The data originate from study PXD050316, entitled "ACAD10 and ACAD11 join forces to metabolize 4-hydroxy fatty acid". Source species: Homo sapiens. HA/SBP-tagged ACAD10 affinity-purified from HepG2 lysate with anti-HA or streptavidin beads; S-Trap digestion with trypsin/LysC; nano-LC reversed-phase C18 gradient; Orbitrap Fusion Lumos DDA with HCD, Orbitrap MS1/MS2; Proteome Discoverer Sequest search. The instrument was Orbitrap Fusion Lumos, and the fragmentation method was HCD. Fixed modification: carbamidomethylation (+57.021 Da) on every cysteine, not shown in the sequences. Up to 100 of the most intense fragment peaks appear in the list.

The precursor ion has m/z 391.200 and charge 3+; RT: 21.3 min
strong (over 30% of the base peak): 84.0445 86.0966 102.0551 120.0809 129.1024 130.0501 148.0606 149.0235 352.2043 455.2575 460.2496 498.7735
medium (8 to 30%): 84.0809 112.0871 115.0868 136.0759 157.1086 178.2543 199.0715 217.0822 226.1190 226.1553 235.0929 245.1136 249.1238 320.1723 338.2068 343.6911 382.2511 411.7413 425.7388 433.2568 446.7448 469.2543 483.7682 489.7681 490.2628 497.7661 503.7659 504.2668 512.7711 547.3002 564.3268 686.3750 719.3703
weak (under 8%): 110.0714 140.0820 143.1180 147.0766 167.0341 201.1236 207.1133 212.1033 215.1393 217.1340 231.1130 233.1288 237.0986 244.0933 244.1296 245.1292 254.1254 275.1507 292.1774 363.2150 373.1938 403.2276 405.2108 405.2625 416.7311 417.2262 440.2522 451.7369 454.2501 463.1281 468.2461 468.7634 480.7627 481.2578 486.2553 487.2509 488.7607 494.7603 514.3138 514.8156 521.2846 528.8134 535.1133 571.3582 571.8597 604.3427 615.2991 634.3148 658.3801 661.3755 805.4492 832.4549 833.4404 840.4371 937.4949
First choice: RYLNRFSSE
Reliability: confident
Intensity explained: 48%; Bond coverage: 7 of 8; Protein's organism: Homo sapiens; Order not fixed by the main ion series: R1-Y2
Peak annotations:
| m/z | ion |
|---|---|
| 84.0445 | immonium E-H2O |
| 86.0966 | immonium L/I |
| 102.0551 | immonium E |
| 112.0871 | immonium R-NH3 |
| 120.0809 | immonium F |
| 130.0501 | y1-H2O |
| 136.0759 | immonium Y |
| 148.0606 | y1 |
| 217.0822 | y2-H2O |
| 217.1340 | b3++ |
| 235.0929 | y2 |
| 292.1774 | a2 |
| 320.1723 | b2 |
| 343.6911 | b5-NH3++ |
| 352.2043 | b5++ |
| 405.2625 | a3 |
| 416.7311 | b6-H2O++ |
| 417.2262 | b6-NH3++ |
| 425.7388 | b6++ |
| 433.2568 | b3 |
| 460.2496 | b7-H2O++ |
| 469.2543 | b7++ |
| 503.7659 | b8-H2O++ |
| 504.2668 | b8-H2O++ 13C |
| 512.7711 | b8++ |
| 547.3002 | b4 |
| 686.3750 | b5-NH3 |
| 832.4549 | b6-H2O |
| 833.4404 | b6-NH3 |
| 937.4949 | b7 |